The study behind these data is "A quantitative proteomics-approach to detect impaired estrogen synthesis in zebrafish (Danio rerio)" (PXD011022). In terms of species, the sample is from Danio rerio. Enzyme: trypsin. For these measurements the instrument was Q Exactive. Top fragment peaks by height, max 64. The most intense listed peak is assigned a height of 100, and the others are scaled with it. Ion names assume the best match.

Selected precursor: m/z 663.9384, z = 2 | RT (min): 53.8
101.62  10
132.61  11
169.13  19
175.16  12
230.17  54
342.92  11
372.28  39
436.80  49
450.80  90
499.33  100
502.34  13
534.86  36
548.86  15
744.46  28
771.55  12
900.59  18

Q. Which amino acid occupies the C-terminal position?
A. Leucine or isoleucine, L/I.

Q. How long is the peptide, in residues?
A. Number of residues: 8.

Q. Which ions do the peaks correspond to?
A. 230.17 (cleaved tag), 450.80 (b4²⁺), 499.33 (b5²⁺), 548.86 (b6²⁺), 771.55 (b3), 900.59 (b4)

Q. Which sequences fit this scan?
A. [TMT6plex]-AK[TMT6plex]LEPVVL (probable)